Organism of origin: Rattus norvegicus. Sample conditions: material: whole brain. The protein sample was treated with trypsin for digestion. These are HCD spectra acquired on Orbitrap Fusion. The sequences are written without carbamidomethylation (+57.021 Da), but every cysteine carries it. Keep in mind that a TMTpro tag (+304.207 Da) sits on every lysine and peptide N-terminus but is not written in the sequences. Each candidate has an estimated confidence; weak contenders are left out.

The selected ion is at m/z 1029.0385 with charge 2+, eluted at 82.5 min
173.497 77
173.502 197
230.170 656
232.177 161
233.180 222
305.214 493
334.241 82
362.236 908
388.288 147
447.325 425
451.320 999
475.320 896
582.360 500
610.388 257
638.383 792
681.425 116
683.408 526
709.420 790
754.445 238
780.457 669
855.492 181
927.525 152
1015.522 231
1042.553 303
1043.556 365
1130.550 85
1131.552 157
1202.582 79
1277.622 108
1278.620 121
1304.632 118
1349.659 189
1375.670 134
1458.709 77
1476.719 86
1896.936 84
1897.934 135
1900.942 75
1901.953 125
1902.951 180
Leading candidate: GLYAAFDCTATMK
Estimated confidence: 99%
Lower-ranked matches: none found
PTMs: only the fixed ones
Molecular formula: C79[13C]14H147N17[15N]4O26S2
Calculated monoisotopic mass: 2056.0619 Da
Precursor error: +0.3 ppm
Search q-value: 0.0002
Source protein: Pyruvate carboxylase, mitochondrial (Pc, P52873)
Protein positions: 843-855
Protein's organism: Rattus norvegicus
Measured neutral mass: 2056.062 Da
Identified fragments:
- 451.320: y1
- 582.360: y2
- 683.408: y3
- 754.445: y4
- 855.492: y5
- 1015.522: y6
- 1130.550: y7
- 1277.622: y8
- 362.236: b1
- 475.320: b2
- 638.383: b3
- 709.420: b4
- 780.457: b5
- 927.525: b6
- 1042.553: b7
- 1202.582: b8
- 334.241: a1
- 447.325: a2
- 610.388: a3
- 681.425: a4
- 305.214: tag ion
- 1043.556: b7+i
- 1278.620: y8+i